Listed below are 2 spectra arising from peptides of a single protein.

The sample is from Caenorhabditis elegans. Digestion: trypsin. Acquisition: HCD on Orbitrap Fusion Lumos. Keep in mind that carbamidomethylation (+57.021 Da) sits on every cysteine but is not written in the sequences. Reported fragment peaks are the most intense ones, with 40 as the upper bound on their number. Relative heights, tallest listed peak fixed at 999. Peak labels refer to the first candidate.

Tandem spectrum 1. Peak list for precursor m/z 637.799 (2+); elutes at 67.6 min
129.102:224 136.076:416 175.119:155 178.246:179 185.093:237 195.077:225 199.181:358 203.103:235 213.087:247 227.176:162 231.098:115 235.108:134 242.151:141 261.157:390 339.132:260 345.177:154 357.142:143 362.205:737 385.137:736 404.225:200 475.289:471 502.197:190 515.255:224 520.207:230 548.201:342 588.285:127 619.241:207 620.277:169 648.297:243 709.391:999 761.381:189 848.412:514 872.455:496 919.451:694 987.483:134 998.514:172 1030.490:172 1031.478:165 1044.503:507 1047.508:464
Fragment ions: 261.16 y2, 362.21 y3, 475.29 y4, 709.39 y6, 872.46 y7, 987.48 y8, 1044.50 y9, 231.10 b2, 129.10 y1-H2O, 345.18 y3-NH3, 213.09 b2-H2O, 385.14 b4-H2O, 548.20 b5-H2O, 619.24 b6-H2O, 203.10 a2, 235.11 internal YA, 136.08 imm(Y)
Possible peptides:
* ETGDYAYLTNK, 99%
Probably mixed in: ILQASLEDTQR [z=2] - 175.12 y1, 227.18 b2, 404.23 y3, 648.30 y5, 761.38 y6, 848.41 y7, 919.45 y8, 1047.51 y9

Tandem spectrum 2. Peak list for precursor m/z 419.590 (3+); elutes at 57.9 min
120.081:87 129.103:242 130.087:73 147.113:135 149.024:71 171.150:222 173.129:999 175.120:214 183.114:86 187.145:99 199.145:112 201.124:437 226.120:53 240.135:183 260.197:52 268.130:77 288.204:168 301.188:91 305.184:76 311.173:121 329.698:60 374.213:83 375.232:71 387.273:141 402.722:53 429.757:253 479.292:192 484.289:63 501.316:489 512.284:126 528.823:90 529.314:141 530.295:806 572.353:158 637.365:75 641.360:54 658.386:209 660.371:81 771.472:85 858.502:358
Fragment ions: 147.11 y1, 305.18 y3, 530.30 y5, 658.39 y6, 329.70 y6++, 771.47 y7, 858.50 y8, 429.76 y8++, 479.29 y9++, 528.82 y10++, 201.12 b2, 129.10 y1-H2O, 130.09 y1-NH3, 512.28 y5-H2O, 641.36 y6-NH3, 183.11 b2-H2O, 173.13 a2, 171.15 internal VV-CO, 199.15 internal VV, 226.12 internal PQ
Possible peptides:
* SLVVSLKPQSAK, 99%

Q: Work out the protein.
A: Tripeptidyl-peptidase 2 (tpp-2, Q09541).

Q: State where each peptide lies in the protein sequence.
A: ETGDYAYLTNK (279-289), SLVVSLKPQSAK (847-858).

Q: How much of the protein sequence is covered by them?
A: 23 of 1374 residues, which is 2%.